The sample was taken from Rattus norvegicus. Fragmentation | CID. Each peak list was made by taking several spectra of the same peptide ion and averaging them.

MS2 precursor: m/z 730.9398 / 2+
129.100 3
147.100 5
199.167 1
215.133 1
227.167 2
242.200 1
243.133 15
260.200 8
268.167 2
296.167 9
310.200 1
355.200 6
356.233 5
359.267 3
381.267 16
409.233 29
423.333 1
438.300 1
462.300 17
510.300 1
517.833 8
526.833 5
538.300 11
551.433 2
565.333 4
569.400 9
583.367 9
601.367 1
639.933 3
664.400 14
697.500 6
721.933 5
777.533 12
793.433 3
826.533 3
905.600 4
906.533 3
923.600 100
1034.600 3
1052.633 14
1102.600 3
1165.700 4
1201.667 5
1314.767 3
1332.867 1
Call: Q[Gln->pyro-Glu]AILEPEKPIVLK - 99%
Modified residues: cyclisation to pyroglutamate on Q1
Chemical formula: C69H117N15O19
Intensity explained: 85%
Cleavages seen: 9 of 12
Protein match: Cytochrome P450 3A2 (Cyp3a2, P05183)
Taxon: Rattus norvegicus
Peak assignments: 129.100: y1-H2O | 243.133: LE internal | 260.200: y2 | 268.167: a3 | 296.167: b3 | 355.200: PEK internal | 359.267: y3 | 409.233: b4 | 462.300: y8++ | 510.300: a5 | 517.833: y9-H2O++ | 526.833: y9++ | 538.300: b5 | 565.333: PEKPI internal | 569.400: y5 | 583.367: y10++ | 601.367: b11++ | 664.400: PEKPIV internal | 697.500: y6 | 721.933: precursor-H2O++ | 826.533: y7 | 905.600: y8-H2O | 906.533: y8-NH3 | 923.600: y8 | 1034.600: y9-H2O | 1052.633: y9 | 1102.600: b10 | 1165.700: y10 | 1201.667: b11 | 1314.767: b12 | 1332.867: y12-NH3